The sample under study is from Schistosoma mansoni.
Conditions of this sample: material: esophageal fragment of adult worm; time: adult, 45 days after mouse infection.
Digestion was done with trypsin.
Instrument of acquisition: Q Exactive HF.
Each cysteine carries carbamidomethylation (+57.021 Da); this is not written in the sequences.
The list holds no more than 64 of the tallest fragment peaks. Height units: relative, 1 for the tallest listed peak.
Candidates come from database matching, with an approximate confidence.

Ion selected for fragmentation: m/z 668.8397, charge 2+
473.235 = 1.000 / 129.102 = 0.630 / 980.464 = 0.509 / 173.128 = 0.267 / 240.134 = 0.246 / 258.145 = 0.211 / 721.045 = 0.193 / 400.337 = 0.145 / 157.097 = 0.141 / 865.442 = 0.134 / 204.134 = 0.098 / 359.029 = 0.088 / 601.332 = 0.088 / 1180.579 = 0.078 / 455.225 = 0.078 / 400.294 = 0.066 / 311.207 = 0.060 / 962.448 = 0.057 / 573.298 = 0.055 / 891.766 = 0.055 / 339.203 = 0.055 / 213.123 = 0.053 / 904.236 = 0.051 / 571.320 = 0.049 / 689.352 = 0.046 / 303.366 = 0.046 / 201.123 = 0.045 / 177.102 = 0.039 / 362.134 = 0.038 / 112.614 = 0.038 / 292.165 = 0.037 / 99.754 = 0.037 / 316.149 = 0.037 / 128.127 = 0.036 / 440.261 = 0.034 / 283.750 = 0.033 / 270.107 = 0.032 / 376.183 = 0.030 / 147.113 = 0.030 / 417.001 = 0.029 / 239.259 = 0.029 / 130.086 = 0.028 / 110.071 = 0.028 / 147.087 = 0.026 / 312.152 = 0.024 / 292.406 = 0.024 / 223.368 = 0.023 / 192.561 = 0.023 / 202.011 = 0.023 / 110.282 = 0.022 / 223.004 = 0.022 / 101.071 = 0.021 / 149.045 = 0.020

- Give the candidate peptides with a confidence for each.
  GVTVDTYKPGDGK (firm, 99%)

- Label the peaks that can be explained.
  y1: 147.113
y2: 204.134
y4: 376.183
y5: 473.235
y6: 601.332
y8: 865.442
y9: 980.464
y11: 1180.579
b2: 157.097
b3: 258.145
y1-17: 130.086
y5-18: 455.225
y6-18(2+): 292.165
y9-18: 962.448
b3-18: 240.134
b4-18: 339.203
a2: 129.102
internal VT-28: 173.128
internal VT: 201.123
internal PGD: 270.107
internal TVD: 316.149

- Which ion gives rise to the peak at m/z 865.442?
  The peak at m/z 865.442 is assigned to y8, which represents the last 8 residues (TYKPGDGK), charge 1+.

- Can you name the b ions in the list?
  b2 and b3.

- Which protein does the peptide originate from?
  peptidylprolyl isomerase (Q8MTB4), residues 2 to 14.

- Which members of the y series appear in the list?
  y1, y2, y4, y5, y6, y8, y9 and y11.